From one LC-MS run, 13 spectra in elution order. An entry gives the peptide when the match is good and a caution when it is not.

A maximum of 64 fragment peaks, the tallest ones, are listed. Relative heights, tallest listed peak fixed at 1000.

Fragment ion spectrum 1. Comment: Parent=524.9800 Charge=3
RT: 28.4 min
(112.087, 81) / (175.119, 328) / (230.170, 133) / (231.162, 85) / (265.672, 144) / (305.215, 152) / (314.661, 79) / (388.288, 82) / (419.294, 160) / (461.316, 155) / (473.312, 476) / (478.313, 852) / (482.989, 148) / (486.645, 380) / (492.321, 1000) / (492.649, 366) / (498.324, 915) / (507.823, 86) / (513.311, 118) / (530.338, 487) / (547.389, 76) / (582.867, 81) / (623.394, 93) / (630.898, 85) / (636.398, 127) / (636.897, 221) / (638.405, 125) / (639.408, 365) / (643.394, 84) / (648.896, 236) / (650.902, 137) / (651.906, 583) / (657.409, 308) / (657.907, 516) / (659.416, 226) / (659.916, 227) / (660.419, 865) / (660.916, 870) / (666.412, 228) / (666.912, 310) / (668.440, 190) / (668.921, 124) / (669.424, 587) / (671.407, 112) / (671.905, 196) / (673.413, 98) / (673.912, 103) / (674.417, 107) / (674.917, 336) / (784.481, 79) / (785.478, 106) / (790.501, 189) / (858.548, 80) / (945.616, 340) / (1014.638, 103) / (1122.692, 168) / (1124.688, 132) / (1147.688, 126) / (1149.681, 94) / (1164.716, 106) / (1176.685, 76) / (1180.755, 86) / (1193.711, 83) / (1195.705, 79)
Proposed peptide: [+304.2071]-RS[+79.9663]PGAIK[+304.2071]R, probable
Precursor mass error: +1.5 ppm
Organism: Homo sapiens
Precursor neutral mass: 1571.918 Da
Peak labels:
112.087 Imm-R-NH3
175.119 y1
231.162 b1²⁺
265.672 b2-H3PO4²⁺
305.215 tag ion
314.661 b2²⁺
461.316 b1
473.312 y6²⁺
492.321 parent-H3PO4³⁺
507.823 y7-H3PO4²⁺
530.338 b2-H3PO4
945.616 y6
1014.638 y7-H3PO4

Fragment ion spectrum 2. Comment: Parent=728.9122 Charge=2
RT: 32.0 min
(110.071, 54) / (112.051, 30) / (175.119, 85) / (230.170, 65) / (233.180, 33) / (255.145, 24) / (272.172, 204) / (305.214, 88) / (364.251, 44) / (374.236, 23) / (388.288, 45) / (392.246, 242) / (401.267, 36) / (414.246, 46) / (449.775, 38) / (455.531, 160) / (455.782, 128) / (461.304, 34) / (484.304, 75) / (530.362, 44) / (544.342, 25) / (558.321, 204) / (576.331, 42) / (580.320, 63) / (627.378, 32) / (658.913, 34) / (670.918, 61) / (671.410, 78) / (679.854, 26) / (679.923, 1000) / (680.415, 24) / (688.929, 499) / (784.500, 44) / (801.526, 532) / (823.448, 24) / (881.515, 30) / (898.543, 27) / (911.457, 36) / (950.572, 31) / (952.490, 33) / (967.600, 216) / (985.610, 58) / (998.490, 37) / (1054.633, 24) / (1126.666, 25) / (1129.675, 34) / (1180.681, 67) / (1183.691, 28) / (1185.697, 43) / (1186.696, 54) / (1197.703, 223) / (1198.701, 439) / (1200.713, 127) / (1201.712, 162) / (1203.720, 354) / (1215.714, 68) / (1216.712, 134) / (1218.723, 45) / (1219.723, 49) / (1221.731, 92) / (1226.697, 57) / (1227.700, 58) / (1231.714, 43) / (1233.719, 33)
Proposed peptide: [+304.2071]-SPS[+79.9663]PK[+304.2071]PR, secure
Precursor mass error: +0.2 ppm
Organism: Homo sapiens
Precursor neutral mass: 1455.810 Da
Peak labels:
175.119 y1
255.145 y2-NH3
272.172 y2
305.214 tag ion
364.251 a1
392.246 b1
401.267 y4²⁺
461.304 a2
484.304 y6-H3PO4²⁺
530.362 internal PK[+304.2071]
544.342 b5-H3PO4²⁺
558.321 b3-H3PO4
679.923 parent-H3PO4²⁺
784.500 y4-NH3
801.526 y4
967.600 y6-H3PO4

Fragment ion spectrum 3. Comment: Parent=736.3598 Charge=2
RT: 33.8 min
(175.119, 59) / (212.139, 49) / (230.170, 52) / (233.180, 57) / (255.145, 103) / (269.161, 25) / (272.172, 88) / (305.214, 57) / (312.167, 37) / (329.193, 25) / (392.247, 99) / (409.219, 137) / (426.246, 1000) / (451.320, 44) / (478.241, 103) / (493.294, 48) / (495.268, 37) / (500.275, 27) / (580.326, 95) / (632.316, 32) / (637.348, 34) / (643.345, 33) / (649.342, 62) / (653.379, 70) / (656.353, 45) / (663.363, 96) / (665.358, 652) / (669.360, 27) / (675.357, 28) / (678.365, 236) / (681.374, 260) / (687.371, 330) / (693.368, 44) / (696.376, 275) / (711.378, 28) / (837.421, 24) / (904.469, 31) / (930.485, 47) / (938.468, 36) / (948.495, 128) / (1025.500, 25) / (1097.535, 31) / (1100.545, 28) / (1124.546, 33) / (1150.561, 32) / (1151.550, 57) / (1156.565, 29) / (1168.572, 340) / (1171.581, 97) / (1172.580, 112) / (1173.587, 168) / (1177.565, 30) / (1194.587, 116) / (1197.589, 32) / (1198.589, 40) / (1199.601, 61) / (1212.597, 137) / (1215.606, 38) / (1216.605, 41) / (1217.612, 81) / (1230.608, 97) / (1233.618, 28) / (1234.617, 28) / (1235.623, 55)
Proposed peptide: [+304.2071]-STSTPTS[+79.9663]PGPR, probable
Precursor mass error: +0.7 ppm
Organism: Homo sapiens
Precursor neutral mass: 1470.705 Da
Peak labels:
175.119 y1
255.145 y2-NH3
272.172 y2
305.214 tag ion
312.167 y3-NH3
329.193 y3
392.247 b1
409.219 y4-NH3
426.246 y4
493.294 b2
495.268 y5-H3PO4
580.326 b3
653.379 a4
663.363 b4-H2O
681.374 b4
687.371 parent-H3PO4²⁺
693.368 y7-H3PO4
948.495 b7-H3PO4

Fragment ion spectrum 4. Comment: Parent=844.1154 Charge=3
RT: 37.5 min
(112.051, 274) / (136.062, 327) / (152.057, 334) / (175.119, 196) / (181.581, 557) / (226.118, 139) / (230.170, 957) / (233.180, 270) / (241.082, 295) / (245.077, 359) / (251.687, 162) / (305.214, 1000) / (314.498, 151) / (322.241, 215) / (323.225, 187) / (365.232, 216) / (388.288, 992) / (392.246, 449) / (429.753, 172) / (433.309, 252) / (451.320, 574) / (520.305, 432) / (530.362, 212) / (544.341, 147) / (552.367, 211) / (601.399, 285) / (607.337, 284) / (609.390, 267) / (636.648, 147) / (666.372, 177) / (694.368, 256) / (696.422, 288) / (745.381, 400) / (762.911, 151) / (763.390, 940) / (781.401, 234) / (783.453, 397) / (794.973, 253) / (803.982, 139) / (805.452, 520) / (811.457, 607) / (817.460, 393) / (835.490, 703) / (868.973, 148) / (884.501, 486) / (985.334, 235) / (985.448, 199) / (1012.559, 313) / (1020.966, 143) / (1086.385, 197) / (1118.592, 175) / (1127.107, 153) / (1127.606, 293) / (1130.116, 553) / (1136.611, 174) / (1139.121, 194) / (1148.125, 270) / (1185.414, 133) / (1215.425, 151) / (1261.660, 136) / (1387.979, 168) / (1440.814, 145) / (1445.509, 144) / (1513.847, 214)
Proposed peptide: [+304.2071]-SQSSS[+79.9663]PQK[+304.2071]QTSSGTK[+304.2071], secure
Precursor mass error: -0.5 ppm
Organism: Homo sapiens
Precursor neutral mass: 2529.324 Da
Peak labels:
305.214 tag ion
392.246 b1
433.309 y1-H2O
451.320 y1
520.305 b2
552.367 y2
607.337 b3
609.390 y3
666.372 a4
694.368 b4
696.422 y4
763.390 b5-H3PO4
783.453 y5
811.457 parent-H3PO4³⁺
835.490 y10²⁺
868.973 b11-H3PO4²⁺
884.501 y6
1012.559 y7

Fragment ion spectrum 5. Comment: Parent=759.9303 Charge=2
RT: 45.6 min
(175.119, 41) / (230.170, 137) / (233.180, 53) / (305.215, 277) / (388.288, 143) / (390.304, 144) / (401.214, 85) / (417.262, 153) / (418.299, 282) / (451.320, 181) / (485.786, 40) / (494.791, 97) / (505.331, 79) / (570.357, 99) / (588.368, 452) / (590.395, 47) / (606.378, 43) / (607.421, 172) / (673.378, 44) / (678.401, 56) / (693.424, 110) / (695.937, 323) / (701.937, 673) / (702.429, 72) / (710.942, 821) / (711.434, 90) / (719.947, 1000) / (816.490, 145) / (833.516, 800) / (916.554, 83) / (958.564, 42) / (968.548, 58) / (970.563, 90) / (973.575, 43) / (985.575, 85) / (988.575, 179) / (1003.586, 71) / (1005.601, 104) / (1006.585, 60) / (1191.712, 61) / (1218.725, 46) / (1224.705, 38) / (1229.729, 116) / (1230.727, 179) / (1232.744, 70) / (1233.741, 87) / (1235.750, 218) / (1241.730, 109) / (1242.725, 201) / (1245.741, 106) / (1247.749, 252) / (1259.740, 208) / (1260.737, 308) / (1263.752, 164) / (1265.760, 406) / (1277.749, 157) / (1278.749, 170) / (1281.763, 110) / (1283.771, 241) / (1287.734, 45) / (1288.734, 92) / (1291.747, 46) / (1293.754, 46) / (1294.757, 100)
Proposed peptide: [+304.2071]-IST[+79.9663]PERK[+304.2071], secure
Precursor mass error: -0.2 ppm
Organism: Homo sapiens
Precursor neutral mass: 1517.846 Da
Peak labels:
305.215 tag ion
390.304 a1
417.262 y4²⁺
418.299 b1
451.320 y1
485.786 b6-H3PO4²⁺
505.331 b2
588.368 b3-H3PO4
590.395 y2-NH3
607.421 y2
710.942 parent-H3PO4²⁺
816.490 y4-NH3
833.516 y4
916.554 y5-H3PO4
970.563 b6-H3PO4
1003.586 y6-H3PO4

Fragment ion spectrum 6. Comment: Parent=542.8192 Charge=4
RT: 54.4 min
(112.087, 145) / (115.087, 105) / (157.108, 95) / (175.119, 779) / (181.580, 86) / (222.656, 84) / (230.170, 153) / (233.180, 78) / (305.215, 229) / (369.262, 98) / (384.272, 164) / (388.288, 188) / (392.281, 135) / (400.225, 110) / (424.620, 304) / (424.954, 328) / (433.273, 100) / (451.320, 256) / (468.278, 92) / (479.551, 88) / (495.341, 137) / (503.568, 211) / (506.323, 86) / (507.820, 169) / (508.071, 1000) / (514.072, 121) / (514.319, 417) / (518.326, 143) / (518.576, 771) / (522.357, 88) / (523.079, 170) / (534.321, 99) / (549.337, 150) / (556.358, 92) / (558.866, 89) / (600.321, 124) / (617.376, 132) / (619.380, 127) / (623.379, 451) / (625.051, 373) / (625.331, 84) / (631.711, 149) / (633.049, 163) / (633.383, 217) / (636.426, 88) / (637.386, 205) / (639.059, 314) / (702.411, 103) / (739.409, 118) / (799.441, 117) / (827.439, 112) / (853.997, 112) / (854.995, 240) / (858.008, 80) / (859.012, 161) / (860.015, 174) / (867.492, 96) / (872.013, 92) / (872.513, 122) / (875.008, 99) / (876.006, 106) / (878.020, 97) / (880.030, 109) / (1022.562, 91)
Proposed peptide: [+304.2071]-K[+304.2071]LRPVS[+79.9663]PEEIRR, probable
Precursor mass error: -0.5 ppm
Organism: Homo sapiens
Precursor neutral mass: 2167.248 Da
Peak labels:
112.087 Imm-R-NH3
157.108 y1-H2O
175.119 y1
222.656 y3²⁺
305.215 tag ion
369.262 b1²⁺
400.225 y6²⁺
495.341 b3-NH3²⁺
518.326 parent-H3PO4⁴⁺
636.426 b6-H3PO4²⁺
799.441 y6

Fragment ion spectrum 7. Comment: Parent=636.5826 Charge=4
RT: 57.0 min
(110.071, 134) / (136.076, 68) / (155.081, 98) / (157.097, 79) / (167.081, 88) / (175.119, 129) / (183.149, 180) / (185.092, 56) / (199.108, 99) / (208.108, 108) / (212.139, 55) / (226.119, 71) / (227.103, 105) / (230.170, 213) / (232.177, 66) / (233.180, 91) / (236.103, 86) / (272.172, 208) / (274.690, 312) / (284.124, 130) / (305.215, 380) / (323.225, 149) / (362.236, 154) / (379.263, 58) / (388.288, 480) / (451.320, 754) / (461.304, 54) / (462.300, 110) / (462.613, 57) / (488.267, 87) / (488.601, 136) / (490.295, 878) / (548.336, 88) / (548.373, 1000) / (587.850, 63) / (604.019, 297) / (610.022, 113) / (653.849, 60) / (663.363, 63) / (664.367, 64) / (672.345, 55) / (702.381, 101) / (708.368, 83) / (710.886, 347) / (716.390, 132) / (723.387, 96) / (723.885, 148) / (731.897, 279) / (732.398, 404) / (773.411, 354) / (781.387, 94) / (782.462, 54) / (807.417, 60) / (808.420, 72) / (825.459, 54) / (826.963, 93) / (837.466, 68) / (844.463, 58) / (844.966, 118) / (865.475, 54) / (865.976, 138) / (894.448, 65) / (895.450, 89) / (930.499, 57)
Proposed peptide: [+304.2071]-GQPEGPLPSSSPRS[+79.9663]PSGLRPR, outside chance; or [+304.2071]-GQPEGPLPSSS[+79.9663]PRSPSGLRPR, outside chance; or [+304.2071]-GQPEGPLPS[+79.9663]SSPRSPSGLRPR, outside chance; or [+304.2071]-GQPEGPLPSS[+79.9663]SPRSPSGLRPR, outside chance
The doubt is over which residue is modified.
Organism: Homo sapiens
Precursor neutral mass: 2542.301 Da
Peak labels under the best match:
175.119 y1
272.172 y2
284.124 internal PEG
305.215 tag ion
362.236 b1
462.300 a2
490.295 b2
716.390 b4
731.897 y14-H3PO4²⁺
732.398 y14-H3PO4²⁺ M+1
773.411 b5
782.462 y7
865.475 y17-H3PO4²⁺

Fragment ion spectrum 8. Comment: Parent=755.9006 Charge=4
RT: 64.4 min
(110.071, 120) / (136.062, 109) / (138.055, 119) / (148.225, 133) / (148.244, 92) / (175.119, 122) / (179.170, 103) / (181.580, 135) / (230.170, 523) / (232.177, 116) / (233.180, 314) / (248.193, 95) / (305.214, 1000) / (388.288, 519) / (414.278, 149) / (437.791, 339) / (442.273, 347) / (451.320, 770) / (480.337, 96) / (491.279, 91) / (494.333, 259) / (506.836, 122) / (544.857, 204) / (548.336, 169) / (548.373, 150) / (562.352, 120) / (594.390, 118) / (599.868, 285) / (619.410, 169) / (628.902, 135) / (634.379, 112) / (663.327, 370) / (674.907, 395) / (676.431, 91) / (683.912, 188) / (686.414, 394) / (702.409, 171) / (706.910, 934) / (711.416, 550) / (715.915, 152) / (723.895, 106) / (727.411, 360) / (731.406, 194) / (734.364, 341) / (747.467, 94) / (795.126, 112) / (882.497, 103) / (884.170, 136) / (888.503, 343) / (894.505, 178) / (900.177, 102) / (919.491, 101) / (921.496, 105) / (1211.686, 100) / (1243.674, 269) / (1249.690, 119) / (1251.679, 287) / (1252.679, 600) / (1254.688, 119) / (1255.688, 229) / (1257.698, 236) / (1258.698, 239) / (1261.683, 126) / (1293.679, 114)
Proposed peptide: [+304.2071]-HK[+304.2071]LTVS[+79.9663]DGES[+79.9663]GEEK[+304.2071]K[+304.2071], secure
Precursor mass error: -1.4 ppm
Organism: Homo sapiens
Precursor neutral mass: 3019.573 Da
Peak labels:
110.071 Imm-H
305.214 tag ion
414.278 a1
437.791 b2²⁺
442.273 b1
451.320 y1
494.333 b3²⁺
506.836 y3²⁺
544.857 b4²⁺
562.352 y4-H2O²⁺
594.390 b5²⁺
599.868 y5²⁺
628.902 b6-H3PO4²⁺
634.379 y6-H3PO4²⁺
686.414 b7-H3PO4²⁺
727.411 y8-H3PO4²⁺
731.406 parent-H3PO4⁴⁺

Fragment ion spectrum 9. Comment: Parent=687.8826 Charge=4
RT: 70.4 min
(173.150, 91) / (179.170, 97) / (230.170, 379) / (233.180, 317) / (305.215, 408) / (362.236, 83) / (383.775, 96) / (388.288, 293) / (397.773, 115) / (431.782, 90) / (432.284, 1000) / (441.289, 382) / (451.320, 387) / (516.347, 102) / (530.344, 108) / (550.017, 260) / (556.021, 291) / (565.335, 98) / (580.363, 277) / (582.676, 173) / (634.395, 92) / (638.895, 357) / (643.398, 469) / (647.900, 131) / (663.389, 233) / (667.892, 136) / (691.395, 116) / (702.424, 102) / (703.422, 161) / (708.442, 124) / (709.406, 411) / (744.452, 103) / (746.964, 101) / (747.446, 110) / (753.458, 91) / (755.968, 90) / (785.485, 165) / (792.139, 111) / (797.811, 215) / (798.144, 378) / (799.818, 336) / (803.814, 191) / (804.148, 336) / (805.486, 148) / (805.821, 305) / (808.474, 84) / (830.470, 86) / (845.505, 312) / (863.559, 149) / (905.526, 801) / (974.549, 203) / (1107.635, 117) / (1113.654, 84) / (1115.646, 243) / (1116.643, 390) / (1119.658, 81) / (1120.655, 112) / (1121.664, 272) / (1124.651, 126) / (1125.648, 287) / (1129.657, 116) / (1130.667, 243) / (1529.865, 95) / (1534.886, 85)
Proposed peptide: [+304.2071]-GK[+304.2071]S[+79.9663]PVSK[+304.2071]S[+79.9663]PVEEK[+304.2071], probable; or [+304.2071]-GK[+304.2071]S[+79.9663]PVS[+79.9663]K[+304.2071]SPVEEK[+304.2071], outside chance
The doubt is over which residue is modified.
Precursor mass error: -0.2 ppm
Organism: Homo sapiens
Precursor neutral mass: 2747.501 Da
Peak labels under the best match:
305.215 tag ion
362.236 b1
397.773 b2²⁺
432.284 b3-H3PO4²⁺
451.320 y1
530.344 b5-H3PO4²⁺
580.363 y2
663.389 parent-H3PO4⁴⁺
691.395 y3-H2O
709.406 y3
747.446 y8-H3PO4²⁺
808.474 y4
845.505 y10-H3PO4²⁺
863.559 b3-H3PO4
905.526 y5
974.549 y6-H3PO4

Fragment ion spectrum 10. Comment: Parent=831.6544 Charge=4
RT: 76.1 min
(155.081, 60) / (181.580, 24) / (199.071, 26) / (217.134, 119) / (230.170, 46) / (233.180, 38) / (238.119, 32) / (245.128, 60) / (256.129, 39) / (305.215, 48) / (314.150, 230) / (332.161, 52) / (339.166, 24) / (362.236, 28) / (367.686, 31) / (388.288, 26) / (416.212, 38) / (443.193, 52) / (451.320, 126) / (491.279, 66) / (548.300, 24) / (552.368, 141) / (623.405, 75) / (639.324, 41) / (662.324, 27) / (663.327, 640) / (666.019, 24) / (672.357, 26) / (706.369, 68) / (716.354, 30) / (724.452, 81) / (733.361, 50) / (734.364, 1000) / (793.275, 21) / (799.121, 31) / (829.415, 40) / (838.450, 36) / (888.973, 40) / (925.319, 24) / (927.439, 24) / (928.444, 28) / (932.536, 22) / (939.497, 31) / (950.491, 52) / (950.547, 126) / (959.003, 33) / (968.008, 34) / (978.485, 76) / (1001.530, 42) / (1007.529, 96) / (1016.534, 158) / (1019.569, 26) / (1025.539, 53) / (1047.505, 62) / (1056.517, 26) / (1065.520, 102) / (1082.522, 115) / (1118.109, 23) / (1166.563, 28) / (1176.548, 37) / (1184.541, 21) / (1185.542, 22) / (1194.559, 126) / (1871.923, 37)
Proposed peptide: [+304.2071]-GEGDAPFSEPGTTSTQRPSS[+79.9663]PETATK[+304.2071], favoured; or [+304.2071]-GEGDAPFSEPGTTS[+79.9663]TQRPSSPETATK[+304.2071], outside chance; or [+304.2071]-GEGDAPFSEPGTTSTQRPS[+79.9663]SPETATK[+304.2071], outside chance; or [+304.2071]-GEGDAPFSEPGTTST[+79.9663]QRPSSPETATK[+304.2071], outside chance
The doubt is over which residue is modified.
Organism: Homo sapiens
Precursor neutral mass: 3322.588 Da
Peak labels under the best match:
155.081 internal PG
217.134 internal PF-CO
238.119 internal PGT-H2O
245.128 internal PF
256.129 internal PGT
305.215 tag ion
314.150 internal PFS-H2O
332.161 internal PFS
362.236 b1
451.320 y1
491.279 b2
548.300 b3
552.368 y2
623.405 y3
663.327 b4
706.369 a5
716.354 b5-H2O
724.452 y4
734.364 b5
838.450 y13-H3PO4²⁺
888.973 y14-H3PO4²⁺
932.536 y6-H2O
939.497 y15-H3PO4²⁺
950.491 a7
950.547 y6
968.008 y16-H3PO4²⁺
978.485 b7
1016.534 y17-H3PO4²⁺
1019.569 y7-H3PO4
1047.505 b8-H2O
1056.517 y17-H2O²⁺
1065.520 b8
1166.563 a9
1176.548 b9-H2O
1194.559 b9

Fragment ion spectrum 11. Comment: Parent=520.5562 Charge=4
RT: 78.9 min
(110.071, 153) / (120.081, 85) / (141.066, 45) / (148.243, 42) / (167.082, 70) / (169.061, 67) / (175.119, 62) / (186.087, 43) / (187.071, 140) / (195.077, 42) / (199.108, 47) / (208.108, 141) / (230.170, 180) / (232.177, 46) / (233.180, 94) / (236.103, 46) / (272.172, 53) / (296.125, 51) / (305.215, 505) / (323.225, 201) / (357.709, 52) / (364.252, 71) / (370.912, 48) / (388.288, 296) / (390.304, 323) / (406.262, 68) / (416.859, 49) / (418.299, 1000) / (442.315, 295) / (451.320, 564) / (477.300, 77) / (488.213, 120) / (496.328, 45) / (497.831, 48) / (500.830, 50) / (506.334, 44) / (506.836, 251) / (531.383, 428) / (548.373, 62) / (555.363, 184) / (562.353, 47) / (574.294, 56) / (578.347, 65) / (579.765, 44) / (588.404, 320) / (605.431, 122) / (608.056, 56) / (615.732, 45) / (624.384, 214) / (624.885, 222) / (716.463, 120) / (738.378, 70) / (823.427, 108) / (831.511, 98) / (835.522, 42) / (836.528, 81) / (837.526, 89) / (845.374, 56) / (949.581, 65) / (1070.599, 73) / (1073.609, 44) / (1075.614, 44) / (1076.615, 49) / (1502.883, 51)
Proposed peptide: [+304.2071]-ILGQSS[+79.9663]PEK[+304.2071]K[+304.2071], probable; or [+304.2071]-ILGQS[+79.9663]SPEK[+304.2071]K[+304.2071], outside chance
The doubt is over which residue is modified.
Precursor mass error: -0.1 ppm
Organism: Homo sapiens
Precursor neutral mass: 2078.196 Da
Peak labels under the best match:
186.087 internal GQ
305.215 tag ion
390.304 a1
418.299 b1
442.315 y2²⁺
451.320 y1
497.831 y3-H2O²⁺
506.836 y3²⁺
531.383 b2
555.363 y4²⁺
562.353 internal EK[+304.2071]
588.404 b3
716.463 b4

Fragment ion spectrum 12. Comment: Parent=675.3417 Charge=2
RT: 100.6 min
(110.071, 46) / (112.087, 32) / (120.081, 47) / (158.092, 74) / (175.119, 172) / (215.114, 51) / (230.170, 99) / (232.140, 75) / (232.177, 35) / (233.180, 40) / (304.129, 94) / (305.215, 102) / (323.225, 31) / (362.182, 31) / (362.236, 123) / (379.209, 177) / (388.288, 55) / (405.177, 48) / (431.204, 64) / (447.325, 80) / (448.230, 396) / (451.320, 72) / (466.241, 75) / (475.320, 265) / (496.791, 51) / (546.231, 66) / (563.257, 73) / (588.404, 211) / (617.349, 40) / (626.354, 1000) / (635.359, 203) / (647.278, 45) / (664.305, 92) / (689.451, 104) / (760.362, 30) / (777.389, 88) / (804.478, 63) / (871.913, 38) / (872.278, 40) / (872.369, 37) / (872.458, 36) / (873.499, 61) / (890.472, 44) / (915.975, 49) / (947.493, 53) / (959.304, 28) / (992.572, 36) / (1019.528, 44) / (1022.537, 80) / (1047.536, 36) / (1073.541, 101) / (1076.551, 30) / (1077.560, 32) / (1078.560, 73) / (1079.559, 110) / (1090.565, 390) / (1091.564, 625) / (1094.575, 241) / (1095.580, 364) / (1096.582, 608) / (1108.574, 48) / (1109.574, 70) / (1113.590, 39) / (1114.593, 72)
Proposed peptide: [+304.2071]-GIITDS[+79.9663]FGR, probable; or [+304.2071]-GILTDS[+79.9663]FGR, outside chance
These differ only by I and L, which have the same mass.
Precursor mass error: -1.8 ppm
Precursor neutral mass: 1348.669 Da
Peak labels under the best match:
112.087 Imm-R-NH3
120.081 Imm-F
158.092 y1-NH3
175.119 y1
215.114 y2-NH3
232.140 y2
305.215 tag ion
362.182 y3-NH3
362.236 b1
379.209 y3
447.325 a2
448.230 y4-H3PO4
475.320 b2
563.257 y5-H3PO4
588.404 b3
626.354 parent-H3PO4²⁺
664.305 y6-H3PO4
689.451 b4
777.389 y7-H3PO4
804.478 b5
873.499 b6-H3PO4
890.472 y8-H3PO4

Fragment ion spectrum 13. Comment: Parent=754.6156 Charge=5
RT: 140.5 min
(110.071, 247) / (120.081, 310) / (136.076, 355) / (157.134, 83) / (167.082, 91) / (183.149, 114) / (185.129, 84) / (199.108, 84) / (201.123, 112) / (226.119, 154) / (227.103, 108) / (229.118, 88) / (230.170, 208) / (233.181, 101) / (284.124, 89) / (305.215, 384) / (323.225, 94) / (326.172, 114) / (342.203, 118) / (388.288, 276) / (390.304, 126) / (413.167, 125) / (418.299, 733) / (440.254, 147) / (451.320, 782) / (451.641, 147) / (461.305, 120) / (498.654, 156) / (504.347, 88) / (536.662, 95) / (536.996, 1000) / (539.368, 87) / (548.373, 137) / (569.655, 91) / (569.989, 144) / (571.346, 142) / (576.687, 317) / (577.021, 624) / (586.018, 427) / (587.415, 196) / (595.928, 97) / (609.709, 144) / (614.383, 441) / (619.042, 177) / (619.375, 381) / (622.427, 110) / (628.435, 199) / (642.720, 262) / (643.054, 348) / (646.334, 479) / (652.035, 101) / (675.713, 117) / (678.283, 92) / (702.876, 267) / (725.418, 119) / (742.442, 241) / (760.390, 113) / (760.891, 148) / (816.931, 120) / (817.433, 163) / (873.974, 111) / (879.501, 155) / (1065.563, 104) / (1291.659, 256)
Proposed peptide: [+304.2071]-IPLIK[+304.2071]S[+79.9663]HNDFVAILDLPEGEHQYK[+304.2071], secure
Precursor mass error: -1.5 ppm
Organism: Homo sapiens
Precursor neutral mass: 3768.042 Da
Peak labels:
110.071 Imm-H
120.081 Imm-F
136.076 Imm-Y
157.134 internal AI-CO
185.129 internal AI
199.108 internal PE-CO
201.123 internal LD-CO
227.103 internal PE
229.118 internal LD
284.124 internal PEG
305.215 tag ion
326.172 internal DLP
342.203 internal ILD
390.304 a1
413.167 internal PEGE
418.299 b1
440.254 y4²⁺
451.320 y1
569.655 b9³⁺
569.989 b9³⁺ M+1
587.415 b5²⁺
614.383 y2
628.435 b3
646.334 y8²⁺
678.283 internal PEGEHQ
702.876 y9²⁺
725.418 y3-NH3
742.442 y3
760.390 y10²⁺
760.891 y10²⁺ M+1
816.931 y11²⁺
817.433 y11²⁺ M+1
879.501 y4
1065.563 y6
1291.659 y8

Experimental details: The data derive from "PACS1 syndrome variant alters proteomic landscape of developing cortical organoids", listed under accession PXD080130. The specimen is from Homo sapiens. The sample: material: cortical organoids. The peptides result from digestion with trypsin. MS instrument: Orbitrap Fusion Lumos | fragmentation: HCD.